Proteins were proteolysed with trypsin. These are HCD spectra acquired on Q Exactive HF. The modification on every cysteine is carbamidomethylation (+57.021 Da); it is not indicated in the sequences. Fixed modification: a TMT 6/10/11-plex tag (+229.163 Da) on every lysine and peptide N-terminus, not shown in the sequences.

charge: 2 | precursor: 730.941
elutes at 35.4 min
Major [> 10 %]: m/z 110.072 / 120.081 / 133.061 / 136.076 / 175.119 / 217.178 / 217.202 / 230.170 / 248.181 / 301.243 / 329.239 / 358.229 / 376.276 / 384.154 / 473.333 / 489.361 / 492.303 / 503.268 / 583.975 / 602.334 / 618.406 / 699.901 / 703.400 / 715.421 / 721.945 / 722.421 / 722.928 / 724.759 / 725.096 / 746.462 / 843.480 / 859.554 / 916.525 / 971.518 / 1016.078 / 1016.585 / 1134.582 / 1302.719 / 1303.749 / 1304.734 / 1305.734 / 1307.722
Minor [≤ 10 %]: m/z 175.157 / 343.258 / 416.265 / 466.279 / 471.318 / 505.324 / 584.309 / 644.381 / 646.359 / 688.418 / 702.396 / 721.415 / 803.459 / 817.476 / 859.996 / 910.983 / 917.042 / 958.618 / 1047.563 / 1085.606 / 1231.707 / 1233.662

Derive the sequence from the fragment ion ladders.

With a charge of 2+, the precursor at m/z 730.941 amounts to 1459.867 Da as a neutral molecule.

y ladder (C-terminus first), start = water + proton (19.018):
y1 376.276: +357.258 = K(+229.16)
y2 489.361: +113.085 = L/I
y3 618.406: +129.045 = E
y4 746.462: +128.056 = Q
y5 859.554: +113.092 = L/I
y6 958.618: +99.064 = V
Beyond the last y ion, up to the whole peptide (MH+): 502.26 = a gap consistent with S + W, after taking off the terminal +229.16

Beginning at a proton (1.007), read the b ions from the N-terminus:
b(n) 503.268: +502.261 = a gap consistent with C(+57.02) + L/I, or S + W, after taking off the terminal +229.16
b(n) 602.334: +99.066 = V
b(n) 715.421: +113.087 = L/I
b(n) 843.480: +128.059 = Q
b(n) 1085.606: +242.126 = a gap consistent with E + L/I
End of the b ladder to MH+ - H2O: 357.26 = K(+229.16)

What the steps support is <gap 502.261>VLQELK; they leave the rest open. Mass does not tell L from I, so L stands for either.

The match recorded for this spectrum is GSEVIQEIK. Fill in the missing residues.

Gap 502.261 -> (tmt)-GSE (502.259)
The peptide's calculated mass is 1459.865 Da.

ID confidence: 0.99
Explained peaks: 230.170 intact tag, 376.276 y1, 602.334 b4, 503.268 b3, 746.462 y4, 715.421 b5, 489.361 y2, 859.554 y5, 722.928 precursor-NH3 2+ M+1, 721.945 precursor-H2O 2+, 843.480 b6, 618.406 y3, 722.421 precursor-NH3 2+, 1085.606 b8, 958.618 y6
Another precursor seems to contribute: VYPVETELQR, charge 2, m/z 731.91; its peaks: 175.119 y1, 416.265 y3, 492.303 b2, 971.518 y8, 1047.563 b7, 1134.582 y9